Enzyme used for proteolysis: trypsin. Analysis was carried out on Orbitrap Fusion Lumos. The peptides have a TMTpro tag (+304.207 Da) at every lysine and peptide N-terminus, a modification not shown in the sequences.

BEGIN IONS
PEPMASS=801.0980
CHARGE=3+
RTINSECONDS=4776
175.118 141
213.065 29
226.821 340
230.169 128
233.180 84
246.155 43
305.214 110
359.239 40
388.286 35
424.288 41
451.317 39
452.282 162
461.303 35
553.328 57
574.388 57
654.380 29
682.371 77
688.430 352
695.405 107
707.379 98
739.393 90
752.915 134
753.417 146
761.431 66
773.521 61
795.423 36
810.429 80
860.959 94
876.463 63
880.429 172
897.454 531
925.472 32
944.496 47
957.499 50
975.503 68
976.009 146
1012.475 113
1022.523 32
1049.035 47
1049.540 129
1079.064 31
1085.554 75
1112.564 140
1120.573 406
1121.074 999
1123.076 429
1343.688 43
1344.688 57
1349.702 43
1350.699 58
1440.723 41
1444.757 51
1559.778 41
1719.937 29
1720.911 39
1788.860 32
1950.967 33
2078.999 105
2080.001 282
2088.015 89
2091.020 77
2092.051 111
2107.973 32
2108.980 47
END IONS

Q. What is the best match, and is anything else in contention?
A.
* FTEGAFKDW(kyn)GYQLAR - very likely, 90%

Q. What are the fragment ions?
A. 175.118 [y1]; 246.155 [y2]; 305.214 [intact tag]; 359.239 [y3]; 424.288 [a1]; 452.282 [b1]; 553.328 [b2]; 654.380 [a3]; 682.371 [b3]; 695.405 [b7++]; 707.379 [y6]; 739.393 [b4]; 752.915 [b8++]; 753.417 [b8++ 13C]; 795.423 [p-NH3+++]; 810.429 [b5]; 876.463 [b10++]; 880.429 [y7-NH3]; 897.454 [y7]; 957.499 [b6]; 975.503 [y14++]; 976.009 [y14++ 13C]; 1012.475 [y8]